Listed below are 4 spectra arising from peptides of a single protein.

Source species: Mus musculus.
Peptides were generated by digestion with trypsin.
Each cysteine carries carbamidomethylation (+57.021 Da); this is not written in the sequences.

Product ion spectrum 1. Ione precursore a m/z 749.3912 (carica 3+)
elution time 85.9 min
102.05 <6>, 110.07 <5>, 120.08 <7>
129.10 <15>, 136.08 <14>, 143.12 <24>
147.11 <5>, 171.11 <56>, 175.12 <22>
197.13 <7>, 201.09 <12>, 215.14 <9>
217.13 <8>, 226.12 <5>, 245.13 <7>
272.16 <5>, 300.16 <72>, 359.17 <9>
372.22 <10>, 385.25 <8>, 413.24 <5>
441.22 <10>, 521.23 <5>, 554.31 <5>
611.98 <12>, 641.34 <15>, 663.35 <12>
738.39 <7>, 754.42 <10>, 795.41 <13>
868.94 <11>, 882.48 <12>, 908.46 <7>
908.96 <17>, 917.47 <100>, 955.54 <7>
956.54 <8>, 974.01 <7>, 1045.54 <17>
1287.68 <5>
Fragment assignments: 175.12 y(1) +R, 441.22 y(3) +HE, 554.31 y(4) +I, 641.34 y(5) +S, 754.42 y(6) +L, 882.48 y(7) +Q, 1045.54 y(8) +Y, 1287.68 y(10) +NK, 738.39 y(12)++ +ST, 795.41 y(13)++ +N, 868.94 y(14)++ +F, 917.47 y(15)++ +P, 974.01 y(16)++ +I, 171.11 b(2) +VA, 300.16 b(3) +E, 413.24 b(4) +I, 908.46 y(15)-H2O++, 908.96 y(15)-NH3++, 143.12 a(2), 272.16 a(3), 385.25 a(4), 201.09 internal-AE, 217.13 internal-PF-CO, 245.13 internal-PF, 359.17 internal-PFN, 102.05 immonium E, 110.07 immonium H, 120.08 immonium F, 136.08 immonium Y
Candidate: VAEIPFNSTNKYQLSIHER
ID confidence: 99%

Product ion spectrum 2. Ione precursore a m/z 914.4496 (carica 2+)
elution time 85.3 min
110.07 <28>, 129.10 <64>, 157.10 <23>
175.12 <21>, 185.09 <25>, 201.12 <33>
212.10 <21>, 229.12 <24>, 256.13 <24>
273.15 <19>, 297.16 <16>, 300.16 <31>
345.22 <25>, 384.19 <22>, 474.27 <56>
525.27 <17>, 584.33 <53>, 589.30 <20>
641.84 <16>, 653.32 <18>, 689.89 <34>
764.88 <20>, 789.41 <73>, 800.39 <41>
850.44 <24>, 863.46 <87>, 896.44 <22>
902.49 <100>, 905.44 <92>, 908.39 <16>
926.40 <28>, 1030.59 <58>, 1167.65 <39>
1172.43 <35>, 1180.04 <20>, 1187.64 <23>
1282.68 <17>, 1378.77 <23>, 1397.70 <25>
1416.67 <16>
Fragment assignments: 175.12 y(1) +R, 345.22 y(3) +LG, 474.27 y(4) +E, 589.30 y(5) +D, 789.41 y(7) +SL, 902.49 y(8) +L, 1030.59 y(9) +K, 1167.65 y(10) +H, 584.33 y(10)++, 1282.68 y(11) +D, 641.84 y(11)++, 1397.70 y(12) +D, 764.88 y(13)++ +M, 800.39 y(14)++ +A, 229.12 b(2) +EV, 300.16 b(3) +A, 926.40 b(8), 908.39 b(8)-H2O, 201.12 a(2), 905.44 precursor-H2O++, 110.07 immonium H
Candidate: EVAMDDHKLSLDELGR
ID confidence: 99%

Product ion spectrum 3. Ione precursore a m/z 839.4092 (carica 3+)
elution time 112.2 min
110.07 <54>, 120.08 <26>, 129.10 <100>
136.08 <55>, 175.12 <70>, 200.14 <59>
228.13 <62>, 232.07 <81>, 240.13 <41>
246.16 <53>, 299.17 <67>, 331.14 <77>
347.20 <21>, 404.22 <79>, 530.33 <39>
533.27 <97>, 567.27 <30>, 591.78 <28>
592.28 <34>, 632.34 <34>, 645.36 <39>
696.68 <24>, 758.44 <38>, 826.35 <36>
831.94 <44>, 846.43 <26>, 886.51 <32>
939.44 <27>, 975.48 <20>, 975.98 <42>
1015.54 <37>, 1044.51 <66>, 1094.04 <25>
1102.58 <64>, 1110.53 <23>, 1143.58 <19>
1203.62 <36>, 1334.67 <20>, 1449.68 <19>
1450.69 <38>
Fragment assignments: 175.12 y(1) +R, 530.33 y(4) +EIL, 645.36 y(5) +D, 758.44 y(6) +L, 886.51 y(7) +Q, 1015.54 y(8) +E, 1102.58 y(9) +S, 1203.62 y(10) +T, 1334.67 y(11) +M, 1449.68 y(12) +D, 975.48 y(17)++, 232.07 b(2) +AC, 331.14 b(3) +V, 567.27 b(5) +VH, 826.35 b(8) +GSD, 939.44 b(9) +L, 591.78 b(11)++ +KD, 110.07 immonium H, 592.28 b(11)++ iso1, 975.98 y(17)++ iso1
Candidate: ACVVHGSDLKDMTSEQLDEILR
ID confidence: 99%

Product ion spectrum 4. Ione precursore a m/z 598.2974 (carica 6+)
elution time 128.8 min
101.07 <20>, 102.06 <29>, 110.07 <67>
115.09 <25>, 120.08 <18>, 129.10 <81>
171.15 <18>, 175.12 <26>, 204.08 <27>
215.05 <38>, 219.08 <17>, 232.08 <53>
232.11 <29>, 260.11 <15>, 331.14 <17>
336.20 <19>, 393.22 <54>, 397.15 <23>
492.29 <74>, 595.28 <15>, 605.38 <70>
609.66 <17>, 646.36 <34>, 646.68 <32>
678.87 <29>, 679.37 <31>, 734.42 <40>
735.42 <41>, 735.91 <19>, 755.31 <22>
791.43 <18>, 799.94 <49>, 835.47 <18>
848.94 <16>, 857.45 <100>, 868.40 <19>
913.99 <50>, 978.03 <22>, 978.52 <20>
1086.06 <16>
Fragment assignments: 175.12 y(1) +R, 393.22 y(3) +FA, 492.29 y(4) +V, 605.38 y(5) +I, 734.42 y(6) +E, 835.47 y(7) +T, 678.87 y(11)++, 735.42 y(12)++ +I, 799.94 y(13)++ +E, 857.45 y(14)++ +D, 913.99 y(15)++ +L, 609.66 y(15)+++, 1086.06 y(18)++ +SEQ, 232.08 b(2) +AC, 331.14 b(3) +V, 848.94 y(14)-NH3++, 204.08 a(2), 232.11 internal-CV-CO, 260.11 internal-CV, 336.20 internal-VVH, 397.15 internal-HGSD, 101.07 immonium Q, 102.06 immonium E, 110.07 immonium H, 120.08 immonium F, 679.37 y(11)++ iso1
Candidate: ACVVHGSDLKDMTSEQLDEILRDHTEIVFAR
ID confidence: 99%

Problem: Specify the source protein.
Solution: Sodium/potassium-transporting ATPase subunit alpha-2 (Atp1a2, Q6PIE5).

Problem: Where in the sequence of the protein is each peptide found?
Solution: EVAMDDHKLSLDELGR (36-51), VAEIPFNSTNKYQLSIHER (475-493), ACVVHGSDLKDMTSEQLDEILR (659-680), ACVVHGSDLKDMTSEQLDEILRDHTEIVFAR (659-689).

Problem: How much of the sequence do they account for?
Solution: Covered residues: 66/1020 (6%).